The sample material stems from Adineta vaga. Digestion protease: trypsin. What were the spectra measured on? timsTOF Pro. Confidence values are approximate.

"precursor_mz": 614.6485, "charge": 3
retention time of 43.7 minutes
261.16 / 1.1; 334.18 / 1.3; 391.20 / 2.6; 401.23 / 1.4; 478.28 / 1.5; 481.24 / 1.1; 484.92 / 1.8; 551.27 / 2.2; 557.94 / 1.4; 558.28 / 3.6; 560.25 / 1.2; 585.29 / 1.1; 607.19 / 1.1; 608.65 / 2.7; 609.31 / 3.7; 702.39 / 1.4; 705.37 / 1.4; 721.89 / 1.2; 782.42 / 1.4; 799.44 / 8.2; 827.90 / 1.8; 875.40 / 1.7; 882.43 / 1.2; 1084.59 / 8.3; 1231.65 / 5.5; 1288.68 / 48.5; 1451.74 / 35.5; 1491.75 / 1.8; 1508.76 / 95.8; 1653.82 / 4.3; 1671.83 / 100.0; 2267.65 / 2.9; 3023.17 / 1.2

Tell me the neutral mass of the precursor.
The value is 1840.924 Da, the product of (m/z − 1.00728) and 3.

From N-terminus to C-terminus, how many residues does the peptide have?
16 residues in total.

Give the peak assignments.
702.39 (y(6)), 799.44 (y(7)), 478.28 (y(8)^2), 1084.59 (y(9)), 1231.65 (y(10)), 1288.68 (y(11)), 1451.74 (y(12)), 1508.76 (y(13)), 1671.83 (y(14)), 334.18 (b(3)), 391.20 (b(4)), 782.42 (y(7)-17), 1491.75 (y(13)-17), 1653.82 (y(14)-18), 827.90 (y(14)-17^2), 608.65 (parent-18^3)

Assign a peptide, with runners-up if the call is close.
GIYGYGFERPSAIQQR (0.99)

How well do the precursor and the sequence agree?
With a calculated m/z of 614.6480, the error comes to +0.9 ppm.

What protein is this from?
RNA helicase (EDS130_LOCUS23447, A0A814TYV4, Adineta ricciae), residues 75 to 90; the same sequence is also encoded elsewhere (other genes: 10).

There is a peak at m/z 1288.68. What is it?
m/z 1288.68 is labelled y(11), which refers to the last 11 residues (GFERPSAIQQR), charge 1+.